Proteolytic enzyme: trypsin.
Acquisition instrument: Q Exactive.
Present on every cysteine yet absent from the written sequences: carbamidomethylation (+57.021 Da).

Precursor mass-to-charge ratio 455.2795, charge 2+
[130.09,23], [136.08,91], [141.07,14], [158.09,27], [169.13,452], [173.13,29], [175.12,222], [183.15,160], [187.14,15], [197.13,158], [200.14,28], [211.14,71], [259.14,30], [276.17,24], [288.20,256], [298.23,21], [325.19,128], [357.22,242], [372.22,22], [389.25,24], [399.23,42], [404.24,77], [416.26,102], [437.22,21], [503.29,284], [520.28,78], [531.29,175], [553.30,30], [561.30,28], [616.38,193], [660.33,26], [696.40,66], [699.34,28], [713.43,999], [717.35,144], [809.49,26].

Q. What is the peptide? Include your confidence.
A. {"PVPLNITR": 0.99}

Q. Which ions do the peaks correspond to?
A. 713.43 y(6); 169.13 a(2); 503.29 y(4); 357.22 y(6)²⁺; 175.12 y(1); 616.38 y(5); 183.15 int(PL-CO); 197.13 b(2); 325.19 int(PLN); 211.14 int(PL); 696.40 y(6)-NH3; 259.14 y(2)-NH3; 158.09 y(1)-NH3; 276.17 y(2); 389.25 y(3); 372.22 y(3)-NH3

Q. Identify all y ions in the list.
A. y1, y2, y3, y4, y5 and y6.

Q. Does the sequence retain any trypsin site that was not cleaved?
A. Count: 0.

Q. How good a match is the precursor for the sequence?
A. Computed m/z 455.2795, giving +0.1 ppm error.

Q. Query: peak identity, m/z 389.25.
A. The ion y(3) gives the peak at m/z 389.25; it corresponds to the last 3 residues (ITR), charge 1+.